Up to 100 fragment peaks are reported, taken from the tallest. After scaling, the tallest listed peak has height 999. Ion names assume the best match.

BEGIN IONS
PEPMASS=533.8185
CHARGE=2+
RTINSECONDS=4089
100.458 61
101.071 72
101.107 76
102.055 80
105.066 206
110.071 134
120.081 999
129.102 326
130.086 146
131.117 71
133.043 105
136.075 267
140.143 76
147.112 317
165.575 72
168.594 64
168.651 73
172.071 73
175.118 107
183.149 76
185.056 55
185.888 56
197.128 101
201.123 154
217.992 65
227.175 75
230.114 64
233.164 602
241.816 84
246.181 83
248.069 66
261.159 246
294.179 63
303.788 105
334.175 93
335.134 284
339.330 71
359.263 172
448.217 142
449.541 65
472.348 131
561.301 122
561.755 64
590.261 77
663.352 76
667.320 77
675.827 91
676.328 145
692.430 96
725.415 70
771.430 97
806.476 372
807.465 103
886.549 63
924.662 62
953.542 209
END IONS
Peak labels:
  147.112 y1
  246.181 y2
  359.263 y3
  472.348 y4
  692.430 y6
  806.476 y7
  953.542 y8
  261.159 b2
  129.102 y1-H2O
  130.086 y1-NH3
  233.164 a2
  172.071 internal NG
  227.175 internal IL
  334.175 internal GYI
  335.134 internal NGY
  448.217 internal NGYI
  101.107 imm(K)
  120.081 imm(F)
  136.075 imm(Y)
Plausible peptides:
- IFNGYILVK, secure, 99%
Monoisotopic mass: 1065.6223 Da | Error: +0.2 ppm | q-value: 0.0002 | Protein match: Adseverin-like (LOC116296709, A0A6P8I6H3) | Residues: 517-525 | Neutral mass: 1065.622 Da | Residues the ladder does not order: G4-Y5

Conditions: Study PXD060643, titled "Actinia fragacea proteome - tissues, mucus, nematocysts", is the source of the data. Organism(s): Actinia fragacea. Sample conditions: material: nematocysts; extract: SDT buffer protein extract, trypsin digest. Digestion of the proteins employed trypsin. Tandem mass spectra were obtained on Q Exactive HF.